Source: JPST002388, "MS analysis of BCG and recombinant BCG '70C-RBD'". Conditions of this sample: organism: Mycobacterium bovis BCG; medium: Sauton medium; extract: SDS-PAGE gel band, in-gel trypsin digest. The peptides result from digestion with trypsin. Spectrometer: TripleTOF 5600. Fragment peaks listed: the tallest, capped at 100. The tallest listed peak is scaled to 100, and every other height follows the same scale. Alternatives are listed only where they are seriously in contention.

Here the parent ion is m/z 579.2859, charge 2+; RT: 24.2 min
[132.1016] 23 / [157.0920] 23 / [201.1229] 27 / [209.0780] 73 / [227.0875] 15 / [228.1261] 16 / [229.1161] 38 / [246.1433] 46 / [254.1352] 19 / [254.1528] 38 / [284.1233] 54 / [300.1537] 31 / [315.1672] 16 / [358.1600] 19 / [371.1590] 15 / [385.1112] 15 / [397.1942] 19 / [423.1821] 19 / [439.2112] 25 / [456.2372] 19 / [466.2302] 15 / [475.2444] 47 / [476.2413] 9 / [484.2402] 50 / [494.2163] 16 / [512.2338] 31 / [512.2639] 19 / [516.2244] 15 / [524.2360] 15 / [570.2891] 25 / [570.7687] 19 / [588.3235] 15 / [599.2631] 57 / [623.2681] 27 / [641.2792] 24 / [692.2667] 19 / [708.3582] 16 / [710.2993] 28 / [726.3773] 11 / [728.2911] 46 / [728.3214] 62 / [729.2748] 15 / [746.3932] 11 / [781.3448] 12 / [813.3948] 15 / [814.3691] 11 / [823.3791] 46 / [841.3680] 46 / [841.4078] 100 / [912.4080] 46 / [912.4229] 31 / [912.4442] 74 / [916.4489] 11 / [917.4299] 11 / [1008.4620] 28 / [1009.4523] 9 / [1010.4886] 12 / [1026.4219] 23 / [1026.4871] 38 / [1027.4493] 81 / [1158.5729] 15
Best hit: SPADLDELANL (99%)
Modified residues: none
Formula: C49H80N12O20
Share of listed intensity explained: 48%
Bond coverage: 7 of 10
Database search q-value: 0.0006
Neutral mass: 1156.557 Da
Residues whose order the peaks leave open: S1-D4
Ions assigned:
132.1016	y1
246.1433	y2
371.1590	b4
484.2402	b5
599.2631	b6
728.3214	b7
841.4078	b8
912.4229	b9
1026.4871	b10
229.1161	y2-NH3
300.1537	y3-NH3
466.2302	b5-H2O
710.2993	b7-H2O
823.3791	b8-H2O
1008.4620	b10-H2O
1009.4523	b10-NH3
157.0920	a2
228.1261	a3
813.3948	a8
570.2891	parent-H2O 2+
570.7687	parent-NH3 2+
284.1233	internal PAD
358.1600	internal LDE
512.2338	internal PADLD
641.2792	internal PADLDE